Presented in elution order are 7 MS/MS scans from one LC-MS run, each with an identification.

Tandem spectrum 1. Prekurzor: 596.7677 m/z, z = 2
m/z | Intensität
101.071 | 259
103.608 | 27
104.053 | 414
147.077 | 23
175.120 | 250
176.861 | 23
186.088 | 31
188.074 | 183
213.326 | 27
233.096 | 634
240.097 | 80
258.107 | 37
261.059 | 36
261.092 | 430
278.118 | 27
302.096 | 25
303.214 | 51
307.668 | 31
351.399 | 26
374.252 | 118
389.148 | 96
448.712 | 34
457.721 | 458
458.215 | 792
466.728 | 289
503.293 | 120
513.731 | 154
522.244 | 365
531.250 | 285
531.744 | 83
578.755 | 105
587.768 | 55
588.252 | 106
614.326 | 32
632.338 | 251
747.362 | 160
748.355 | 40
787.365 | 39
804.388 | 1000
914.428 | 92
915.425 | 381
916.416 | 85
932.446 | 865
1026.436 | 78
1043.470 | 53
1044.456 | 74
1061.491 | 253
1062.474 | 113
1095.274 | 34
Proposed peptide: MEQGDEEAKR (99%)
Mods: none | Calculated mass: 1191.5190 Da | Matched intensity: 88% | Neutral mass: 1191.521 Da | Residues whose order the peaks leave open: none
Interpreted peaks: y7+ 804.388, y8+ 932.446, y8-NH3++ 458.215, a2+ 233.096, y8-H2O++ 457.721, b2+ 261.092, immonium M 104.053, y8-NH3+ 915.425, y9-H2O++ 522.244, y8++ 466.728, y9++ 531.250, immonium Q 101.071, y9+ 1061.491, y5+ 632.338, y1+ 175.120, y6+ 747.362, y4+ 503.293, y3+ 374.252, p-NH3++ 588.252, b3+ 389.148, y8-H2O+ 914.428, EQ-H2O internal 240.097, y9-NH3+ 1044.456, p-H2O++ 587.768, y9-H2O+ 1043.470, y2+ 303.214, y7-NH3+ 787.365, EQ internal 258.107, y5-H2O+ 614.326, QG internal 186.088, y5-H2O++ 307.668

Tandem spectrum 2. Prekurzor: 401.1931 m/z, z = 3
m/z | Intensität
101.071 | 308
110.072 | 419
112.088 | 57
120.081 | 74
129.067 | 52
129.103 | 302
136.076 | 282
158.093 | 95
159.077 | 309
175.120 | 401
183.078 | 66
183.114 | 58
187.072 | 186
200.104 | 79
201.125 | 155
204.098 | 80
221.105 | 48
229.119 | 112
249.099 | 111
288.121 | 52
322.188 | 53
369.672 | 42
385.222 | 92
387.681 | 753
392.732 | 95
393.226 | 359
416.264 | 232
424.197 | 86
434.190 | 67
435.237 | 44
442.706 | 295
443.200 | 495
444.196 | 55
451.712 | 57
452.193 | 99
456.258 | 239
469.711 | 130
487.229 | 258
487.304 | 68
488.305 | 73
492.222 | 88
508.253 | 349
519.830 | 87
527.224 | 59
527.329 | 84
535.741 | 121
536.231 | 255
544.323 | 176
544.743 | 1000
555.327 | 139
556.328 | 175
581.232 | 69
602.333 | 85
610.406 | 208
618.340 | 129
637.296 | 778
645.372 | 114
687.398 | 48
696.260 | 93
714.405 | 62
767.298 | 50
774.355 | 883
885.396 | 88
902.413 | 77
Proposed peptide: IDAQHEDAFR (99%)
Mods: none | Calculated mass: 1200.5523 Da | Matched intensity: 67% | Neutral mass: 1200.557 Da | Residues whose order the peaks leave open: none
Interpreted peaks: y9++ 544.743, y6+ 774.355, y5+ 637.296, y6++ 387.681, y7-NH3++ 443.200, immonium H 110.072, y1+ 175.120, y3+ 393.226, y4+ 508.253, DA-CO internal 159.077, immonium Q 101.071, y7-H2O++ 442.706, y8++ 487.229, y9-NH3++ 536.231, DA internal 187.072, a2+ 201.125, y9-H2O++ 535.741, b2+ 229.119, DAQH internal 452.193, y1-NH3+ 158.093, y7-NH3+ 885.396, AQ internal 200.104, y7+ 902.413, immonium F 120.081, immonium R-NH3 112.088, y7++ 451.712, y2+ 322.188

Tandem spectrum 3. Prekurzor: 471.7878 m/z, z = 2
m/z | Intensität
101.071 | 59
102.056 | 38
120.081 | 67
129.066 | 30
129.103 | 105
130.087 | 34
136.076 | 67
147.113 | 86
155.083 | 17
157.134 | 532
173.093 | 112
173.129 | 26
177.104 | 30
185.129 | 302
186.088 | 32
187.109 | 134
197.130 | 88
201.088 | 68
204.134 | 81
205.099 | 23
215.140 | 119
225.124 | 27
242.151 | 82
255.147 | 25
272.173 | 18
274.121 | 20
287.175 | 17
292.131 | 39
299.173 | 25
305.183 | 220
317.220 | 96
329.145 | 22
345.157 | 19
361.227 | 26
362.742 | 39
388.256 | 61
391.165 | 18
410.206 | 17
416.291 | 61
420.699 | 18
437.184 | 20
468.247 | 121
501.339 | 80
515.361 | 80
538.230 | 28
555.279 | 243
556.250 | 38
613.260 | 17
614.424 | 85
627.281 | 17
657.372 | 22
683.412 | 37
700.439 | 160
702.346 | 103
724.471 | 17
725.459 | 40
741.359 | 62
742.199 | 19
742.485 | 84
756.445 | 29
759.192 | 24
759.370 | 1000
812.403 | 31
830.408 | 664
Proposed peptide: AEQIIAGLK (90%)
Mods: none | Calculated mass: 941.5546 Da | Matched intensity: 16% | Neutral mass: 941.561 Da | Residues whose order the peaks leave open: A1-E2, G7-L8
Interpreted peaks: a2+ 173.093, y1-H2O+ 129.103, y3+ 317.220, y1+ 147.113, y6+ 614.424, y7+ 742.485, y5+ 501.339, b2+ 201.088, y4+ 388.256, immonium Q 101.071, y7-NH3+ 725.459, immonium E 102.056, y1-NH3+ 130.087, b3+ 329.145

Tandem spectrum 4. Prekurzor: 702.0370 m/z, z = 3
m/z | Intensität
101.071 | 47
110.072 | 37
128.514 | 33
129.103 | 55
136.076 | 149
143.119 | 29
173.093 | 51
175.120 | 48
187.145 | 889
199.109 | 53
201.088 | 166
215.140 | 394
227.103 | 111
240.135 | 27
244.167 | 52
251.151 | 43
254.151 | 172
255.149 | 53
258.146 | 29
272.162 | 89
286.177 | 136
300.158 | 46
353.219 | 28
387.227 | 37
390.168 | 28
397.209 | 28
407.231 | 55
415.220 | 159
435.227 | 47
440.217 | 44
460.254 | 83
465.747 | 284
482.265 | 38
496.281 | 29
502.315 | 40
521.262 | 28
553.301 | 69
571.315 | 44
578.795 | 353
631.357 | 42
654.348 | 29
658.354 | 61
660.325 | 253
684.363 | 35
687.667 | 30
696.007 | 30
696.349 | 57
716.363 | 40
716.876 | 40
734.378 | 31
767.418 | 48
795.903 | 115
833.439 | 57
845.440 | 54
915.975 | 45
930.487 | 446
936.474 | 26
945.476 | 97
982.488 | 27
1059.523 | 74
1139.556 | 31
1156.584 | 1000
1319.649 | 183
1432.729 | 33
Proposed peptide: TIAEVGTLYPEPMAEAQKR (90%)
Mods: none | Calculated mass: 2103.0670 Da | Matched intensity: 87% | Neutral mass: 2103.089 Da | Residues whose order the peaks leave open: T1-I2, M13-A14, A16-K18
Interpreted peaks: y10+ 1156.584, a2+ 187.145, y8+ 930.487, b2+ 215.140, y10++ 578.795, y8++ 465.747, y11++ 660.325, y11+ 1319.649, GTL-H2O internal 254.151, AE internal 201.088, b4+ 415.220, immonium Y 136.076, b3+ 286.177, y14++ 795.903, PE internal 227.103, y17++ 945.476, GTL internal 272.162, y9+ 1059.523, b6-H2O+ 553.301, p-NH3+++ 696.349, y7+ 833.439, y15++ 845.440, PE-CO internal 199.109, AE-CO internal 173.093, y1+ 175.120, immonium Q 101.071, GTLY internal 435.227, AEV internal 300.158, b6+ 571.315, y5+ 631.357, y4+ 502.315, y12++ 716.876, a4+ 387.227, y12+ 1432.729, y10-NH3+ 1139.556, b5-H2O+ 496.281, VGT internal 258.146, b7-H2O+ 654.348, YPE internal 390.168, y9-H2O++ 521.262, b4-H2O+ 397.209, VGT-H2O internal 240.135, y17-H2O++ 936.474

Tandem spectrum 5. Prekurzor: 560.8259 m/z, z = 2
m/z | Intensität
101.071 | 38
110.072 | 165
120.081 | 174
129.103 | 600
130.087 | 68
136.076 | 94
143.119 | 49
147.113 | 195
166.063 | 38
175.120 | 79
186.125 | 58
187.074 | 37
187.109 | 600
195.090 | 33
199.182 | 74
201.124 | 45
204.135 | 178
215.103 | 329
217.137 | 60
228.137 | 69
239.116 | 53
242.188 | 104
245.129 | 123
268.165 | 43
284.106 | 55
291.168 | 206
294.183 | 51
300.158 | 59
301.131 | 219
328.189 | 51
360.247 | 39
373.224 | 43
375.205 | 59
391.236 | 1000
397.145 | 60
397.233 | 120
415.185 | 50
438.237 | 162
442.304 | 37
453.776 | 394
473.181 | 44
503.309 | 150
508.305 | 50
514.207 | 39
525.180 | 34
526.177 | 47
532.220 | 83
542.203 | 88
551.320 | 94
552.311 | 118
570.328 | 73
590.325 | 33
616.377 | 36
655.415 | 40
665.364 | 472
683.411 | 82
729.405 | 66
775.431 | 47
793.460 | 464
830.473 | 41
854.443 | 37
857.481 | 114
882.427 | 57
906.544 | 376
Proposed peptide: DVLKNIFSGK (99%)
Mods: none | Calculated mass: 1119.6288 Da | Matched intensity: 61% | Neutral mass: 1119.637 Da | Residues whose order the peaks leave open: none
Interpreted peaks: a2+ 187.109, y1-H2O+ 129.103, y6+ 665.364, y7+ 793.460, y8++ 453.776, y8+ 906.544, b2+ 215.103, y3+ 291.168, y1+ 147.113, y2+ 204.135, immonium F 120.081, y4+ 438.237, y9++ 503.309, y7++ 397.233, p-NH3++ 552.311, LK internal 242.188, y5+ 551.320, b6+ 683.411, b5+ 570.328, NI internal 228.137, y1-NH3+ 130.087, NIF internal 375.205, y2-H2O+ 186.125, b3+ 328.189, b7+ 830.473, a6+ 655.415

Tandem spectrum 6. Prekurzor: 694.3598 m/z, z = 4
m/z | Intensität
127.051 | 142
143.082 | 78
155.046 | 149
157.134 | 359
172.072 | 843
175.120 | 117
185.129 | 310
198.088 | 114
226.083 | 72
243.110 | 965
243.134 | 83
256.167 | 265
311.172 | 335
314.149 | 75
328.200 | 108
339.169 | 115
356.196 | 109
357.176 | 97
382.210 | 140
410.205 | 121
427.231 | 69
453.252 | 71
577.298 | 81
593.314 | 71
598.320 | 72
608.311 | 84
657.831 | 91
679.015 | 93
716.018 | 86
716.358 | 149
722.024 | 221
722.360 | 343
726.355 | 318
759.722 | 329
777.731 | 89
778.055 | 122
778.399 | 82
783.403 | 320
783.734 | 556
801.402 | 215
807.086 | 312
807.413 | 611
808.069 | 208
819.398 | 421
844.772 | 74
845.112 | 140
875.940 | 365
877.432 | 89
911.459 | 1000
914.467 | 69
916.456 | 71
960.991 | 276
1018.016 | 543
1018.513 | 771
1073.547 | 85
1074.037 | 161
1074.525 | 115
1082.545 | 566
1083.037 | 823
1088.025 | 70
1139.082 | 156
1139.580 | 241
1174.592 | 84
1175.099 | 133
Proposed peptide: GNALAALENVALWHERDISHSSVER (99%)
Mods: none | Calculated mass: 2773.3896 Da | Matched intensity: 76% | Neutral mass: 2773.410 Da | Residues whose order the peaks leave open: G1-N2, R16-D17, S19-H20, S21-E24
Interpreted peaks: y15++ 911.459, b3+ 243.110, b2+ 172.072, y17++ 13C 1018.513, y18++ 1082.545, y20+++ 13C 783.734, y17++ 1018.016, y13++ 819.398, y14++ 875.940, AL-CO internal 157.134, y18+++ 13C 722.360, y19+++ 759.722, y20+++ 783.403, y12++ 726.355, y21+++ 807.086, AL internal 185.129, y16++ 960.991, ALA internal 256.167, y19++ 13C 1139.580, y18+++ 722.024, y7+ 801.402, y18-NH3++ 1074.037, y19++ 1139.082, b2-NH3+ 155.046, y22+++ 13C 845.112, y20++ 13C 1175.099, b5-NH3+ 410.205, y1+ 175.120, b4-NH3+ 339.169, b4+ 356.196, a4+ 328.200, y17+++ 679.015, y11++ 657.831, y18-H2O++ 1073.547, y20++ 1174.592, LE internal 243.134, y5+ 577.298, AA internal 143.082, y22+++ 844.772, b3-NH3+ 226.083, y10++ 593.314, y8+ 914.467, b5+ 427.231

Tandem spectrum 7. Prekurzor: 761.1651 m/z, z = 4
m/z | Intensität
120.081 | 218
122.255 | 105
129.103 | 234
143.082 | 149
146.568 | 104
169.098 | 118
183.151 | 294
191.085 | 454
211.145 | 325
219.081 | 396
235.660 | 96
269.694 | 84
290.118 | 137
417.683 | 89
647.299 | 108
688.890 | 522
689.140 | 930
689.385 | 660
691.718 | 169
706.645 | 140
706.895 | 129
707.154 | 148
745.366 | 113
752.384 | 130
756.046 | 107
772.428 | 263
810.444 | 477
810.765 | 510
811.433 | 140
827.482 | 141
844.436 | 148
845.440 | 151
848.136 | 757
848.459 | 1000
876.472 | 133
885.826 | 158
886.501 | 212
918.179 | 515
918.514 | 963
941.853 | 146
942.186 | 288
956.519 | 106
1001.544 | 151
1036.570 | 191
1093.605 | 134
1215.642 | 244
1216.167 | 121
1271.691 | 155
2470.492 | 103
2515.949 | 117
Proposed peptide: SMAPIIDELAAEFAGRVKVAKVNVDQNR (90%)
Mods: none | Calculated mass: 3040.6128 Da | Matched intensity: 59% | Neutral mass: 3040.631 Da | Residues whose order the peaks leave open: S1-M2, D7-L9, A10-F13, A14-K21, N23-N27
Interpreted peaks: y25+++ 13C 918.514, y25++++ 13C 689.140, y23+++ 848.136, y25++++ 13C2 689.385, y25++++ 688.890, y25+++ 918.179, y22+++ 810.444, a2+ 191.085, b2+ 219.081, y26+++ 13C 942.186, immonium F 120.081, y19++ 1036.570, y24+++ 885.826, y23++ 1271.691, y7+ 13C 845.440, y7+ 844.436, y26+++ 941.853, y15++ 827.482, y26++++ 706.645, b3+ 290.118, y26++++ 13C 706.895, y6+ 745.366, b27+++ 956.519

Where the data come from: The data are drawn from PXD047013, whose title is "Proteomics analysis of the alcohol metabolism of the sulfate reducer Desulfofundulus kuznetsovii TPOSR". In terms of species, the sample is from Desulfofundulus sp. TPOSR. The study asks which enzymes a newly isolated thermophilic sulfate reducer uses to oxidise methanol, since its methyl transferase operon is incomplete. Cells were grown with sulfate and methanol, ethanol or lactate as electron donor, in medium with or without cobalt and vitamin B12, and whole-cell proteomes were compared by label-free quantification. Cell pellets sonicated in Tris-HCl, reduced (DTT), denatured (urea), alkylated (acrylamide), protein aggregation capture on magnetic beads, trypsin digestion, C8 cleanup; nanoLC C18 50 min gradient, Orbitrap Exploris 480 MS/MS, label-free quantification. Conditions of this sample: strain: TPOSR (DSM 110707); genome: GCF_011393055.1; material: cells; treatment: lactate (20 mM) as electron donor; time: mid-exponential phase. Protease used: trypsin. MS instrument: Orbitrap Exploris 480 | fragmentation: HCD.